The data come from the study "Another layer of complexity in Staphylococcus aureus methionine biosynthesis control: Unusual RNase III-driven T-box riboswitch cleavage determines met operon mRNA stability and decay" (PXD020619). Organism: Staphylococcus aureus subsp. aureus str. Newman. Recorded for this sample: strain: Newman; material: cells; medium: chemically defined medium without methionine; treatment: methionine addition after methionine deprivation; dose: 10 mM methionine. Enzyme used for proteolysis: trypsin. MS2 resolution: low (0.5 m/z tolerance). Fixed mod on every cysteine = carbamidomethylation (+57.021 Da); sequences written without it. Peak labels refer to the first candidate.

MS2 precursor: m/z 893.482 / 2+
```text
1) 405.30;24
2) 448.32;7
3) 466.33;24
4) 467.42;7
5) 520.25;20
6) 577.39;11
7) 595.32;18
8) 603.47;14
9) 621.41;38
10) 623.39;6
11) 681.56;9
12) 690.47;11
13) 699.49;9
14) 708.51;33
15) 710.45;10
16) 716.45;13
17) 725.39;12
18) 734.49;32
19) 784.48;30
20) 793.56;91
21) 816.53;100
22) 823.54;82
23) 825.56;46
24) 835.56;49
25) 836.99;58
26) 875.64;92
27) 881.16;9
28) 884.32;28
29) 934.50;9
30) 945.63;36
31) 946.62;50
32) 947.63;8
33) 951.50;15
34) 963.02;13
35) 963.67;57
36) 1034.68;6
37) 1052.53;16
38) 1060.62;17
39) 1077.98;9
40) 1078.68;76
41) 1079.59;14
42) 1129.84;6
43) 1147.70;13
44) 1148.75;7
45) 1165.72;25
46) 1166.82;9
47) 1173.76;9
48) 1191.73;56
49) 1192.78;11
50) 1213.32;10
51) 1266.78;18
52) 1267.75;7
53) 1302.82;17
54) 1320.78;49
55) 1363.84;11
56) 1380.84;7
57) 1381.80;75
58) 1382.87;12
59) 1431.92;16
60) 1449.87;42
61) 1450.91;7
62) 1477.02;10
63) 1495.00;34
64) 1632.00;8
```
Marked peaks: 405.30 -> y3 +LHK[+8.0142] | 520.25 -> y4 +D | 621.41 -> y5 +T | 734.49 -> y6 +L | 835.56 -> y7 +T | 963.67 -> y8 +Q | 1078.68 -> y9 +D | 1191.73 -> y10 +L | 1320.78 -> y11 +E | 1449.87 -> y12 +E | 725.39 -> y12++ | 793.56 -> y13++ +K[+8.0142] | 836.99 -> y14++ +S | 466.33 -> b4 | 595.32 -> b5 +E | 708.51 -> b6 +L | 823.54 -> b7 +D | 951.50 -> b8 +Q | 1052.53 -> b9 +T | 1165.72 -> b10 +L | 1266.78 -> b11 +T | 1381.80 -> b12 +D | 1495.00 -> b13 +L | 1632.00 -> b14 +H | 816.53 -> b14++ | 603.47 -> y5-H2O | 946.62 -> y8-NH3 | 1060.62 -> y9-H2O | 1173.76 -> y10-H2O | 1302.82 -> y11-H2O | 784.48 -> y13-H2O++ | 448.32 -> b4-H2O | 577.39 -> b5-H2O | 690.47 -> b6-H2O | 934.50 -> b8-NH3 | 1034.68 -> b9-H2O | 1147.70 -> b10-H2O | 1363.84 -> b12-H2O | 716.45 -> y6-H2O or y12-H2O++ | 467.42 -> b4 13C | 947.63 -> y8-NH3 13C | 1079.59 -> y9 13C | 1166.82 -> b10 13C | 1192.78 -> y10 13C | 1267.75 -> b11 13C | 1382.87 -> b12 13C | 1450.91 -> y12 13C
Assignment: ISK[+8.0142]EELDQTLTDLHK[+8.0142]
Certainty: 0.99
Modifications: a heavy SILAC label on K3 and a heavy SILAC label on K15
Calculated monoisotopic mass: 1784.9491 Da
Bond coverage: 14 of 14
Residues the ladder does not order: none